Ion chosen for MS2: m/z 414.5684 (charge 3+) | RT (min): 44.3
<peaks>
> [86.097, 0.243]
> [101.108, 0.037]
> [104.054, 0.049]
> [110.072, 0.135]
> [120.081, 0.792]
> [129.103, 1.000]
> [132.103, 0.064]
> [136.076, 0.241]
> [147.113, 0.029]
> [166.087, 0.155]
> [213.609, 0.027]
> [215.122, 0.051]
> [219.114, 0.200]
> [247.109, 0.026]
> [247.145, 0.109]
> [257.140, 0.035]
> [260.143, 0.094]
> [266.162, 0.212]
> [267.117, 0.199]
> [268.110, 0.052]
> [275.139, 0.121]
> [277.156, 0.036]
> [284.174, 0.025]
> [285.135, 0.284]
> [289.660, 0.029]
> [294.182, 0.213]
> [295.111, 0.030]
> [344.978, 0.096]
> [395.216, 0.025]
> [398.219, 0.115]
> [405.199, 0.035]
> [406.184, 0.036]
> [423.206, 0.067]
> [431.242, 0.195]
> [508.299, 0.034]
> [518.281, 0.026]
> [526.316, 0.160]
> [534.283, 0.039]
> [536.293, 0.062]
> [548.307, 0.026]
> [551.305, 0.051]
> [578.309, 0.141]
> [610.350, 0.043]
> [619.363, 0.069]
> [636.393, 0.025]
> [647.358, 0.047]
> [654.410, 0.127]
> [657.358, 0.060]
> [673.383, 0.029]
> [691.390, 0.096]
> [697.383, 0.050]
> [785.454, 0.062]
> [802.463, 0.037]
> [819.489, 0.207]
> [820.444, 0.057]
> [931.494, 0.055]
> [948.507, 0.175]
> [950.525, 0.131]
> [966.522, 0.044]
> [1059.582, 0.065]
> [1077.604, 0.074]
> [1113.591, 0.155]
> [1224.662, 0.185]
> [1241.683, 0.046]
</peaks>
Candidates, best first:
1. KYMKIFHKF: 99%
Modifications: none | Theoretical neutral mass: 1240.6791 Da | Precursor mass error: +3.5 ppm | Share of listed intensity explained: 65% | Bonds covered: 8 of 8 | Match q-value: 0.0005 | Residues the ladder does not order: none
Peaks accounted for:
86.097,Imm-L/I
101.108,a1
104.054,Imm-M
110.072,Imm-H
120.081,Imm-F
136.076,Imm-Y
166.087,y1
257.140,FH-CO internal
260.143,MK internal
266.162,HK internal
267.117,YM-CO internal
275.139,b2-NH3
277.156,y2-NH3
285.135,FH internal
289.660,y4++
294.182,y2
295.111,YM internal
395.216,a3
398.219,IFH internal
405.199,b3-H2O
406.184,b3-NH3
423.206,b3
431.242,y3
526.316,KIFH internal
534.283,b4-NH3
536.293,YMKI internal
551.305,b4
578.309,y4
647.358,b5-NH3
691.390,y5
802.463,y6-NH3
819.489,y6
931.494,b7-NH3
948.507,b7
950.525,y7
1059.582,b8-NH3
1113.591,y8
1241.683,p

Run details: Organism: Homo sapiens. Recorded for this sample: extract: MHC class I immunoprecipitated peptides. No enzymatic digestion preceded the measurement of these peptides. Analysis was carried out on orbitrap.